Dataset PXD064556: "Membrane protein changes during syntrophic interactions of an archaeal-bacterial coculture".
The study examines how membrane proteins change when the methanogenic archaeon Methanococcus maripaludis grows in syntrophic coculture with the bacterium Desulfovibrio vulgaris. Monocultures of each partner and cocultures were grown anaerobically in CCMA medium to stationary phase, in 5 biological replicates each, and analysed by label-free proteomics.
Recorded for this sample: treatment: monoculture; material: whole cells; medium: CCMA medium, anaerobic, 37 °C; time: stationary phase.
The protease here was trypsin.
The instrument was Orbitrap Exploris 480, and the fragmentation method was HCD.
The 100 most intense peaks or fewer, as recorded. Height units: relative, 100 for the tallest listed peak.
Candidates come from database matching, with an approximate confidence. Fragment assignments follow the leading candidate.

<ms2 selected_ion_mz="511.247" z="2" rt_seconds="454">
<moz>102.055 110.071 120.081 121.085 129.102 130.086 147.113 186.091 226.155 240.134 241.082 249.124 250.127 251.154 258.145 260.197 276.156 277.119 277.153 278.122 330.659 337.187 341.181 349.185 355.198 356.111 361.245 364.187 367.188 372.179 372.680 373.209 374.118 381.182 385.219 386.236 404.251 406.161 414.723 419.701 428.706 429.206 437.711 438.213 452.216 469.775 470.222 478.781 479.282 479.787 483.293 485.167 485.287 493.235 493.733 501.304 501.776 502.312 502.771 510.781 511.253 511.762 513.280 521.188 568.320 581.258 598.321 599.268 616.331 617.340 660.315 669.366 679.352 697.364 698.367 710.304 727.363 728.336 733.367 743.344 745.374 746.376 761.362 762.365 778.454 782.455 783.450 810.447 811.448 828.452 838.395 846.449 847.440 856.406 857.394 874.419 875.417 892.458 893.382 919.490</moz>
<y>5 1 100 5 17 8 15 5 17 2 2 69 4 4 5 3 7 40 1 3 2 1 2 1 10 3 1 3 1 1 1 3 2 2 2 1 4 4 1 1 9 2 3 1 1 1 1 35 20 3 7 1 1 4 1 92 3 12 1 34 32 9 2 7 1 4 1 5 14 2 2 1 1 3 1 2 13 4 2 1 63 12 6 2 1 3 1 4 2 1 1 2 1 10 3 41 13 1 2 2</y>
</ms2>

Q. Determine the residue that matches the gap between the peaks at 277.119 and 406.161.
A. For a gap of 129.042, the match is glutamate (E), with residue mass 129.043.

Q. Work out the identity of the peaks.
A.
- Imm-E, 102.06
- Imm-F, 120.08
- Imm-F isotope, 121.09
- y1-H2O, 129.10
- y1-NH3, 130.09
- y1, 147.11
- int. PK, 226.16
- a2, 249.12
- a2 isotope, 250.13
- y4++, 251.15
- y2-H2O, 258.15
- y2, 276.16
- b2, 277.12
- b2 isotope, 278.12
- int. PKE-H2O, 337.19
- int. DPK, 341.18
- int. PKE, 355.20
- int. EED-H2O, 356.11
- y6-H2O++, 364.19
- int. EED, 374.12
- y3, 404.25
- b3, 406.16
- y7-H2O++, 428.71
- y7-H2O++ isotope, 429.21
- y7++, 437.71
- y7++ isotope, 438.21
- int. EDPK, 470.22
- y4-H2O, 483.29
- y4, 501.30
- y4 isotope, 502.31
- b4, 521.19
- y5-H2O, 598.32
- y5, 616.33
- y6-H2O, 727.36
- y6, 745.37
- y6 isotope, 746.38
- y7-H2O, 856.41
- y7-NH3, 857.39
- y7, 874.42
- y7 isotope, 875.42

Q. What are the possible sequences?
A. FEEDPKEK 0.99

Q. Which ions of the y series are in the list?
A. y1, y2, y3, y4, y5, y6 and y7.

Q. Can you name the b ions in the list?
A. b2, b3 and b4.

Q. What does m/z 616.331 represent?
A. What appears at m/z 616.331 is y5, namely the last 5 residues (DPKEK), charge 1+.